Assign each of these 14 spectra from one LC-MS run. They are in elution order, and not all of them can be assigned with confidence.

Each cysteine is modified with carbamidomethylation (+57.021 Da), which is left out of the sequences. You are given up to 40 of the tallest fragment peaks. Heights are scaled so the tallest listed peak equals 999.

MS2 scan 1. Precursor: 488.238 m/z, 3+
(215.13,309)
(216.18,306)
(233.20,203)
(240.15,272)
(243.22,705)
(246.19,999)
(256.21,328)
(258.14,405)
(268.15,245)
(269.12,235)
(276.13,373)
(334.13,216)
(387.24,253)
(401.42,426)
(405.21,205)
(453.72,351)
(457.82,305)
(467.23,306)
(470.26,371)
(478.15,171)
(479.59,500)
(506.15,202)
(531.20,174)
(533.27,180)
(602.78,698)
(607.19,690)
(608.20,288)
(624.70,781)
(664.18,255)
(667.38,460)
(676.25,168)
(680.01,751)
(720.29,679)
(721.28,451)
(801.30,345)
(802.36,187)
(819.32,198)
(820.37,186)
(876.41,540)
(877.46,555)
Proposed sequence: SQDAFLHMKEEK
Conf.: 99%
Backbone bonds with an ion: 7 of 11
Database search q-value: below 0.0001
Taxon: Bacillus subtilis
Measured neutral mass: 1461.692 Da
Stretches of unproven order: S1-Q2, D3-F5, E11-K12
Identified fragments: 268.15 y6³⁺; 276.13 y2; 387.24 y3-H2O; 401.42 y6²⁺; 405.21 y3; 457.82 y7²⁺; 531.20 b5-H2O or y8²⁺; 533.27 y4; 624.70 y10²⁺; 664.18 y5; 801.30 y6; 802.36 y6 isotope

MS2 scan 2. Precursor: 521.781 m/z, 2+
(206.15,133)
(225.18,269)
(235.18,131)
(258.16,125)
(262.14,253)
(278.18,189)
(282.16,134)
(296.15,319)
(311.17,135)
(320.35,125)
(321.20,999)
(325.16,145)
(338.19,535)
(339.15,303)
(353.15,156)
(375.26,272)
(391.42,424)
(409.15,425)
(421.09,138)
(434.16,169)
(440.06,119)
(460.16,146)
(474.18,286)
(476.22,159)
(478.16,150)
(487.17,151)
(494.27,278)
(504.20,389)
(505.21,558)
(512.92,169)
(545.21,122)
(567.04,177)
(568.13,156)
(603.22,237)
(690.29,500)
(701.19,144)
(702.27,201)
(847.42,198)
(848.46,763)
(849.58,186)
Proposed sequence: [-17.0265]-QLGASEVISR
Conf.: 99%
Backbone bonds with an ion: 7 of 9
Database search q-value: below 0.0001
Taxon: Bacillus subtilis
Measured neutral mass: 1041.547 Da
Stretches of unproven order: Q1-L2, S9-R10
Identified fragments: 225.18 b2; 262.14 y2; 282.16 b3; 325.16 a4; 353.15 b4; 375.26 y3; 440.06 b5; 474.18 y4; 512.92 precursor-H2O²⁺; 603.22 y5; 690.29 y6

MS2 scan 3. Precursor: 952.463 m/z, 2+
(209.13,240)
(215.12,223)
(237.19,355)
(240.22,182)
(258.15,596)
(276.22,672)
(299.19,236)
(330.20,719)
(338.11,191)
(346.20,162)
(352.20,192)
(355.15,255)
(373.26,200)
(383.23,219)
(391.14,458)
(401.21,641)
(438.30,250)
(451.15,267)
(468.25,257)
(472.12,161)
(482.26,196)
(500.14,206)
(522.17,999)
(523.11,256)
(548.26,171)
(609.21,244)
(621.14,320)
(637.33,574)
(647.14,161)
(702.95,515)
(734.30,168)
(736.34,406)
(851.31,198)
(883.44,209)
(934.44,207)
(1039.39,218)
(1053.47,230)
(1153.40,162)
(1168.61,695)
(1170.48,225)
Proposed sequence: TLDAVHVDTSMLVMDEK
Conf.: 99%
Backbone bonds with an ion: 13 of 16
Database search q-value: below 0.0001
Taxon: Bacillus subtilis
Measured neutral mass: 1902.911 Da
Stretches of unproven order: T1-L2, T9-S10, E16-K17
Identified fragments: 215.12 b2; 258.15 y2-H2O; 276.22 y2; 330.20 b3; 373.26 a4; 383.23 b4-H2O; 391.14 y3; 401.21 b4; 482.26 b5-H2O; 500.14 b5; 522.17 y4; 523.11 y4 isotope; 621.14 y5; 637.33 b6; 702.95 y12²⁺; 734.30 y6; 736.34 b7; 851.31 b8; 934.44 b9-H2O or y8-H2O; 1039.39 b10; 1053.47 y9; 1168.61 y10; 1170.48 b11

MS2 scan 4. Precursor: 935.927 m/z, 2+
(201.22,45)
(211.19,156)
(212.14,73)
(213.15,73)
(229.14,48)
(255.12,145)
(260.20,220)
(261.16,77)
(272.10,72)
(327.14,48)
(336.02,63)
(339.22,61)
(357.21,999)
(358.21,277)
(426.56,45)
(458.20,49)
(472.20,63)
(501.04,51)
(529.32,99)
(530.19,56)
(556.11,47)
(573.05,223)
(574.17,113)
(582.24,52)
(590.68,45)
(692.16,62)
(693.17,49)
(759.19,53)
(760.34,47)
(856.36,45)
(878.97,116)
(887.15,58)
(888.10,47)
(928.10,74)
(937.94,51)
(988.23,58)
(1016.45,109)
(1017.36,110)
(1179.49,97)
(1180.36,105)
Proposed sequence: DRWDWQEYYGDPLK
Conf.: 99%
Backbone bonds with an ion: 11 of 13
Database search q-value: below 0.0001
Taxon: Bacillus subtilis
Measured neutral mass: 1869.839 Da
Stretches of unproven order: D1-R2, L13-K14
Identified fragments: 255.12 b2-NH3; 260.20 y2; 272.10 b2; 339.22 y3-H2O; 357.21 y3; 358.21 y3 isotope; 458.20 b3; 472.20 y4; 529.32 y5; 556.11 b4-NH3; 573.05 b4; 574.17 b4 isotope; 692.16 y6; 759.19 b5; 887.15 b6; 1016.45 b7; 1179.49 b8

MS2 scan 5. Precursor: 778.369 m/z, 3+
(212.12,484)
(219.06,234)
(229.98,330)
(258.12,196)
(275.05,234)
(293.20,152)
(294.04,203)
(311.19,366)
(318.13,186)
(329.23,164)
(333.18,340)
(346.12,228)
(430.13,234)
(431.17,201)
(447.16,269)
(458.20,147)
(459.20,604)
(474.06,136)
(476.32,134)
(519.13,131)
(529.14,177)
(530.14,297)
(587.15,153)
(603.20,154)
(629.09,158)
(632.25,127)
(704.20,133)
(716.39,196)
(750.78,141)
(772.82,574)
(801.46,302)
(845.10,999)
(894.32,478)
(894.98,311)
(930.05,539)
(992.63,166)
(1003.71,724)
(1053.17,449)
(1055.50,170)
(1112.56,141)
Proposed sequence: YGDHFIEQACGPLEEIELGR
Conf.: 90%
Backbone bonds with an ion: 5 of 19
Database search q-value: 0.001
Taxon: Bacillus subtilis
Measured neutral mass: 2332.085 Da
Stretches of unproven order: Y1-C10, P12-E14, E17-R20
Identified fragments: 318.13 b3-H2O; 474.06 y4; 587.15 y5; 716.39 y6; 1055.50 y9; 1112.56 y10

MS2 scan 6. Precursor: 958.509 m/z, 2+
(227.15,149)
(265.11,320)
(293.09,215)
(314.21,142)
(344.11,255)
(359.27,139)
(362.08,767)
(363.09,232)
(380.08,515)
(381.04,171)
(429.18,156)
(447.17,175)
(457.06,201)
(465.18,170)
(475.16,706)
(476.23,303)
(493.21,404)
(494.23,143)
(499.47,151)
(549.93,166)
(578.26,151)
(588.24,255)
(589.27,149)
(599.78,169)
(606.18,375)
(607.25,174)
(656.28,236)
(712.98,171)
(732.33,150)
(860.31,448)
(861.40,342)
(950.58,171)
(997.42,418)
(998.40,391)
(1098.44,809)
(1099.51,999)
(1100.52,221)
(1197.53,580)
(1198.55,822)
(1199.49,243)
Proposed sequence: EYSIIIVTHNMQQALR
Conf.: 99%
Backbone bonds with an ion: 9 of 15
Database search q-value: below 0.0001
Taxon: Bacillus subtilis
Measured neutral mass: 1915.003 Da
Stretches of unproven order: E1-Y2, N10-Q13, A14-R16
Identified fragments: 265.11 a2; 293.09 b2; 359.27 y3; 362.08 b3-H2O; 363.09 b3-H2O isotope; 380.08 b3; 381.04 b3 isotope; 465.18 a4; 475.16 b4-H2O; 476.23 b4-H2O isotope; 493.21 b4; 494.23 b4 isotope; 499.47 y8²⁺; 549.93 y9²⁺; 578.26 a5; 588.24 b5-H2O; 599.78 y10²⁺; 606.18 b5; 607.25 b5 isotope; 656.28 y11²⁺; 860.31 y7; 997.42 y8; 1098.44 y9; 1197.53 y10

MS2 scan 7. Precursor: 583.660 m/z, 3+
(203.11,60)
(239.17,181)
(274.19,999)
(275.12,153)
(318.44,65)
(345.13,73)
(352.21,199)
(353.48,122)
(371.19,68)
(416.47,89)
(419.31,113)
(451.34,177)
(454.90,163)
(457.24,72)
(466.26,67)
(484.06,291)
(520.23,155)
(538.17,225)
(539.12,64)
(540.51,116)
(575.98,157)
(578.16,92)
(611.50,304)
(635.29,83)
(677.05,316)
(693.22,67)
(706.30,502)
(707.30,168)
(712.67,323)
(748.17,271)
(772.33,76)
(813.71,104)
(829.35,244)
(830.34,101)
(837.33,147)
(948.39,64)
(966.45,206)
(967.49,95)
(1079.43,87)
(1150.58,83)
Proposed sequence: WNGLIIHVLMDGPKR
Conf.: 60%
Measured neutral mass: 1747.958 Da
Identified fragments: 352.21 y6²⁺; 457.24 y4; 484.06 y13³⁺

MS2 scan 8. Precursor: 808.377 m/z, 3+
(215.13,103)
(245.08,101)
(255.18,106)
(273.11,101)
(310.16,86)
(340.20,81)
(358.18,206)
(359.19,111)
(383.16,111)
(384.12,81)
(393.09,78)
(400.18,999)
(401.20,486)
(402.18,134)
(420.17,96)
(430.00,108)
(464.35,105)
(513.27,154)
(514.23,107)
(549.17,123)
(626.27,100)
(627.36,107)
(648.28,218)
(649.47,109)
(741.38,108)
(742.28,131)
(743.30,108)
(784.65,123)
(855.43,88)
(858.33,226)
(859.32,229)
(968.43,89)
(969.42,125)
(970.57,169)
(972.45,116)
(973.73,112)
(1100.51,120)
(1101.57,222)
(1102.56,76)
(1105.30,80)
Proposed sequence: AFYHDHVGVADQWIDYIDMK
Conf.: 90%
Backbone bonds with an ion: 3 of 19
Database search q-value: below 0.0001
Taxon: Bacillus subtilis
Measured neutral mass: 2422.109 Da
Stretches of unproven order: A1-G8, V9-A10, D11-I17, D18-K20
Identified fragments: 393.09 y3; 464.35 b8²⁺; 549.17 b10²⁺

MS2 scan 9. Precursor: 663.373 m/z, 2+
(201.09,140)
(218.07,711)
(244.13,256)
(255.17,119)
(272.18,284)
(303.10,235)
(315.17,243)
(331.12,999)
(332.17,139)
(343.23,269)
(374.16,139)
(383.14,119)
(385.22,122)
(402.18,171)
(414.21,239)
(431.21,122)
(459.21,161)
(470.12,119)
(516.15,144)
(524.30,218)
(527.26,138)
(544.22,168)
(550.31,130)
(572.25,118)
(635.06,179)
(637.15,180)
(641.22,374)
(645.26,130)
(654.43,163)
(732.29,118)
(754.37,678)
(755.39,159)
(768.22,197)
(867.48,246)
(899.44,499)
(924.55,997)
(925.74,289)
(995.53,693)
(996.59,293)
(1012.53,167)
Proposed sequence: CGLAGIINLAAPR
Conf.: 99%
Backbone bonds with an ion: 10 of 12
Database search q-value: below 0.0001
Taxon: Bacillus subtilis
Measured neutral mass: 1324.731 Da
Stretches of unproven order: C1-G2, P12-R13
Identified fragments: 218.07 b2; 255.17 y2-NH3; 272.18 y2; 303.10 a3; 331.12 b3; 343.23 y3; 374.16 a4; 402.18 b4; 414.21 y4; 431.21 a5; 459.21 b5; 527.26 y5; 572.25 b6; 641.22 y6; 654.43 precursor-H2O²⁺; 754.37 y7; 755.39 y7 isotope; 867.48 y8; 924.55 y9; 925.74 y9 isotope; 995.53 y10; 996.59 y10 isotope

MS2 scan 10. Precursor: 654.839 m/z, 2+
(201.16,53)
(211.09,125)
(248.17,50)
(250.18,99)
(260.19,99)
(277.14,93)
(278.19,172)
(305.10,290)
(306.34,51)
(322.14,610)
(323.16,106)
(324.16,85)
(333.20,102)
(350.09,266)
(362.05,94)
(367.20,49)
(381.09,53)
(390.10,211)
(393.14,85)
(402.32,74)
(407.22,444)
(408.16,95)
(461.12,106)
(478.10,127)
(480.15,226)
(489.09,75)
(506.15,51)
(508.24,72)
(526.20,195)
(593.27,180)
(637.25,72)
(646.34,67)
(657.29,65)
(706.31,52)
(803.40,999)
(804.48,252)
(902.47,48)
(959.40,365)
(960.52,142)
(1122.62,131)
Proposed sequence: WYGVPIISDMK
Conf.: 99%
Backbone bonds with an ion: 9 of 10
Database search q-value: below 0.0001
Taxon: Bacillus subtilis
Measured neutral mass: 1307.663 Da
Stretches of unproven order: M10-K11
Identified fragments: 260.19 y2-H2O; 278.19 y2; 322.14 a2; 350.09 b2; 390.10 b3-NH3; 393.14 y3; 402.32 y7²⁺; 407.22 b3; 408.16 b3 isotope; 480.15 y4; 489.09 b4-NH3; 506.15 b4; 593.27 y5; 706.31 y6; 803.40 y7; 804.48 y7 isotope; 902.47 y8; 959.40 y9; 960.52 y9 isotope; 1122.62 y10

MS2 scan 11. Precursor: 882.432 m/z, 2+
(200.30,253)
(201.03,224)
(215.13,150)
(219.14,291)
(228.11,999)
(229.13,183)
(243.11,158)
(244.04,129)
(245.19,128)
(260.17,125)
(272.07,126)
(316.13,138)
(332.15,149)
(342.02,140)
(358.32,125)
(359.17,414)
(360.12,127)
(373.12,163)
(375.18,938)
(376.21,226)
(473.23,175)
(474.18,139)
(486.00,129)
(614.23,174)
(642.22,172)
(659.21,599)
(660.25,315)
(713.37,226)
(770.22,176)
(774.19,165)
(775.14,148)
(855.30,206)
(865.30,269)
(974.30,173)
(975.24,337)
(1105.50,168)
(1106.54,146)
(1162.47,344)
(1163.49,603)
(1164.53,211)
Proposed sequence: NIFVQGMSLDWNPSR
Conf.: 99%
Backbone bonds with an ion: 8 of 14
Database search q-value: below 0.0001
Taxon: Bacillus subtilis
Measured neutral mass: 1762.849 Da
Stretches of unproven order: N1-I2, V4-Q5, G6-M7, S8-L9, P13-R15
Identified fragments: 228.11 b2; 359.17 y3; 360.12 y3 isotope; 375.18 b3; 376.21 b3 isotope; 473.23 y4; 642.22 y5-NH3 or b6-NH3; 659.21 y5; 660.25 y5 isotope; 774.19 y6; 974.30 y8; 1105.50 y9 or b10; 1162.47 y10

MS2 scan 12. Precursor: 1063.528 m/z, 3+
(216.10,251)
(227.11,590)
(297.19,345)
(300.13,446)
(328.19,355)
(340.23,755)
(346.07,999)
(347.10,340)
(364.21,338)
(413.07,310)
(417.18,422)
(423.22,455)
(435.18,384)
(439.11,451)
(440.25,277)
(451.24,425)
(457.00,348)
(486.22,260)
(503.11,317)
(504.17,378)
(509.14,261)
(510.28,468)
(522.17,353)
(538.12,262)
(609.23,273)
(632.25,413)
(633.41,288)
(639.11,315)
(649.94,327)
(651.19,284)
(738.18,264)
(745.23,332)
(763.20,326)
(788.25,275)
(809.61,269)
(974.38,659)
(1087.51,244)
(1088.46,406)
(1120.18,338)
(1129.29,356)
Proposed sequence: ESFASQLGIEPELVAVSSTGVIGEHLDM[+15.9949]EK
Conf.: 90%
Backbone bonds with an ion: 9 of 29
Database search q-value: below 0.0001
Taxon: Bacillus subtilis
Measured neutral mass: 3187.562 Da
Stretches of unproven order: E1-F3, Q6-L7, G8-V21, G23-E24, H25-L26, M28-K30
Identified fragments: 346.07 b3-H2O; 364.21 b3; 417.18 b4-H2O; 423.22 y3; 435.18 b4; 504.17 b5-H2O; 522.17 b5; 538.12 y4; 632.25 b6-H2O; 763.20 b7; 788.25 y6; 809.61 y15²⁺ or y23³⁺; 974.38 y8; 1087.51 y9

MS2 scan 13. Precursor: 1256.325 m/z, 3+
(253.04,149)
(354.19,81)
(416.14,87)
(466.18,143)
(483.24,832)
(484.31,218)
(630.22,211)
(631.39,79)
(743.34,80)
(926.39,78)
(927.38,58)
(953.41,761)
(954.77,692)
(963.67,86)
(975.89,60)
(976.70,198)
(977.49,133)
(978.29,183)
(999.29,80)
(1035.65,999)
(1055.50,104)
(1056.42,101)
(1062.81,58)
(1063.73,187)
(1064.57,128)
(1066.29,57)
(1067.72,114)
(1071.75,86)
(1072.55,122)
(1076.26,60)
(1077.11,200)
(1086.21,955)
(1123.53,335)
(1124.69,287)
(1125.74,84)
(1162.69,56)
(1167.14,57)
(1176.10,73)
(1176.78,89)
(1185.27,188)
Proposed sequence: TTNVQLLREPETAESFHDTPTLYGIPILFPPNR
Conf.: 90%
Backbone bonds with an ion: 9 of 32
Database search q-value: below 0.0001
Taxon: Bacillus subtilis
Measured neutral mass: 3765.953 Da
Stretches of unproven order: T1-V4, Q5-R8, P10-F16, H17-Y23, G24-I25, P26-I27, P30-R33
Identified fragments: 416.14 b4; 466.18 y4-NH3; 483.24 y4; 484.31 y4 isotope; 630.22 y5; 631.39 y5 isotope; 743.34 y6; 926.39 b8; 927.38 b8 isotope; 953.41 y8; 975.89 y17²⁺; 1055.50 b9; 1123.53 y10; 1124.69 y10 isotope

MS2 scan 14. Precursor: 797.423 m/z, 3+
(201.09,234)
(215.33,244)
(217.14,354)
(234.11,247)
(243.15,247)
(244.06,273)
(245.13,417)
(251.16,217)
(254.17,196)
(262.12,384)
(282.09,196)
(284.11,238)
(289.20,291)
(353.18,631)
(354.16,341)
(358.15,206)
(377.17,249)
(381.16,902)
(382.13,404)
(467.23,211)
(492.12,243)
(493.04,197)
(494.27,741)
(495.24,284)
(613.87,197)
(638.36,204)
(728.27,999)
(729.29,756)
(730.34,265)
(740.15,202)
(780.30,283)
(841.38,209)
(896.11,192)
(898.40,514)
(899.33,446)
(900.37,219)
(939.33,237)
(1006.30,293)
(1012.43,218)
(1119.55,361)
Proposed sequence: [-17.0265]-QGIVLIDQNGNPFLGLPNIDNR
Conf.: 90%
Backbone bonds with an ion: 7 of 21
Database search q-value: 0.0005
Taxon: Bacillus subtilis
Measured neutral mass: 2389.247 Da
Stretches of unproven order: Q1-I3, I6-L14, P17-D20, N21-R22
Identified fragments: 254.17 a3; 282.09 b3; 289.20 y2; 353.18 a4; 381.16 b4; 494.27 b5; 495.24 b5 isotope; 728.27 y6; 841.38 y7; 898.40 y8

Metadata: Taxonomy: Bacillus subtilis subsp. subtilis NCIB 3610 = ATCC 6051 = DSM 10. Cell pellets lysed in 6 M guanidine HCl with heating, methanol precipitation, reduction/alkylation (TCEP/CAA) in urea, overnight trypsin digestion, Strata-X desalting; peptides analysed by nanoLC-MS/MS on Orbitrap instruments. Experimental condition: strain: NCIB 3610; material: pellicle biofilm cells; time: 28 h. Proteins were proteolysed with trypsin. Dissociation method: HCD. Fragment masses are of low resolution, good to about 0.5 m/z.